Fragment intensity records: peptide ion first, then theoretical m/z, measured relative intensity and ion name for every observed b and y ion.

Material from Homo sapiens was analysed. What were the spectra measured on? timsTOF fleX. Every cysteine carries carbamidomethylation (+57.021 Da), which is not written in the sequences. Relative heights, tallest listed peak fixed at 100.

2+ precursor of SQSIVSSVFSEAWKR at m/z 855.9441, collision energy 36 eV
{416.214, 68} b4 / {515.282, 86} b5 / {602.314, 100} b6 / {689.346, 70} b7 / {689.373, 51} y5 /
{776.405, 13} y6 / {923.473, 14} y7 / {1022.515, 54} b10 / {1109.574, 56} y9 / {1151.558, 27} b11 /
{1196.606, 77} y10 / {1295.674, 53} y11 / {1536.769, 30} b14

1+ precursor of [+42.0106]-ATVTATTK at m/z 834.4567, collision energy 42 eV
{314.171, 78} b3 / {349.208, 76} y3 / {415.219, 100} b4 / {420.245, 83} y4 / {521.293, 34} y5 /
{587.304, 51} b6 / {620.361, 59} y6 / {721.409, 50} y7

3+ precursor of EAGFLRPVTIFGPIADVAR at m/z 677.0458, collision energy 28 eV
{371.216, 50} y7^2 / {473.261, 53} y9^2 / {531.289, 69} y5 / {542.811, 61} b10^2 / {644.373, 51} y6 /
{644.856, 100} b12^2 / {741.425, 77} y7 / {749.924, 60} b14^2 / {756.438, 72} y14^2 / {771.415, 31} b7 /
{785.443, 55} b15^2 / {798.447, 76} y8 / {915.025, 34} y17^2 / {945.515, 39} y9 / {971.531, 20} b9 /
{1084.615, 45} b10 / {1288.705, 38} b12

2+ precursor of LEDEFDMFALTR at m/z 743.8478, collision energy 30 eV
{276.167, 25} y2 / {358.161, 25} b3 / {389.251, 18} y3 / {460.288, 30} y4 / {487.203, 52} b4 /
{607.356, 100} y5 / {634.272, 11} b5 / {738.397, 23} y6 / {749.299, 27} b6 / {853.424, 30} y7 /
{880.339, 38} b7 / {1000.492, 25} y8 / {1027.408, 19} b8 / {1098.445, 20} b9 / {1129.535, 5} y9 /
{1244.562, 20} y10 / {1373.604, 39} y11

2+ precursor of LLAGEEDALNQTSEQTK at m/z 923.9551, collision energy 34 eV
{613.319, 73} b6 / {693.341, 36} y6 / {799.383, 64} b8 / {821.400, 58} y7 / {912.467, 45} b9 /
{935.443, 100} y8 / {1026.510, 97} b10 / {1048.527, 40} y9 / {1119.564, 84} y10 / {1154.569, 96} b11 /
{1234.591, 42} y11 / {1549.698, 13} y14

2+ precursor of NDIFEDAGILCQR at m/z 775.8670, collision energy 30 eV
{303.178, 40} y2 / {343.161, 39} b3 / {463.208, 46} y3 / {490.230, 20} b4 / {576.292, 45} y4 /
{619.272, 28} b5 / {689.376, 28} y5 / {734.299, 34} b6 / {746.398, 100} y6 / {805.336, 40} b7 /
{817.435, 35} y7 / {862.358, 6} b8 / {932.462, 24} y8 / {975.442, 12} b9 / {1061.504, 12} y9 /
{1088.526, 42} b10 / {1208.573, 40} y10 / {1321.657, 31} y11

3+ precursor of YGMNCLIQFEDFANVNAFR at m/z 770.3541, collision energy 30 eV
{221.092, 41} b2 / {322.187, 78} y2 / {360.693, 65} y6^2 / {469.746, 66} y8^2 / {507.267, 50} y4 /
{591.781, 52} y10^2 / {606.336, 64} y5 / {626.206, 20} b5 / {665.315, 70} y11^2 / {720.379, 91} y6 /
{729.344, 61} y12^2 / {739.290, 50} b6 / {791.416, 44} y7 / {852.374, 36} b7 / {922.443, 37} y15^2 /
{938.484, 100} y8 / {980.433, 65} b8 / {1053.511, 23} y9 / {1127.501, 23} b9 / {1182.554, 51} y10 /
{1256.544, 60} b10 / {1329.622, 44} y11 / {1371.571, 39} b11 / {1457.681, 48} y12 / {1589.676, 24} b13

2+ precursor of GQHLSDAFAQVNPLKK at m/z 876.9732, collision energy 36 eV
{323.146, 79} b3 / {436.230, 77} b4 / {485.345, 77} y4 / {599.388, 100} y5 / {638.289, 67} b6 /
{709.326, 77} b7 / {826.515, 69} y7 / {897.552, 11} y8 / {927.432, 83} b9 / {1115.657, 66} y10 /
{1154.559, 74} b11 / {1268.602, 27} b12 / {1317.716, 27} y12

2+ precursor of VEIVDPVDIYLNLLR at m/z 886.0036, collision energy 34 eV
{229.118, 62} b2 / {342.202, 38} b3 / {401.287, 64} y3 / {441.271, 36} b4 / {515.330, 52} y4 /
{556.298, 100} b5 / {628.414, 36} y5 / {653.350, 49} b6 / {752.419, 60} b7 / {791.477, 28} y6 /
{867.446, 34} b8 / {904.561, 32} y7 / {980.530, 40} b9 / {1019.588, 30} y8 / {1118.657, 18} y9 /
{1215.710, 39} y10 / {1330.737, 26} y11 / {1429.805, 6} y12

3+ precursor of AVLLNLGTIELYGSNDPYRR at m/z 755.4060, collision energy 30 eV
{397.281, 46} b4 / {511.324, 42} b5 / {564.265, 93} y9^2 / {624.408, 51} b6 / {820.406, 47} y6 /
{820.905, 79} y14^2 / {877.447, 45} y15^2 / {934.469, 46} y16^2 / {991.010, 87} y17^2 / {1047.553, 100} y18^2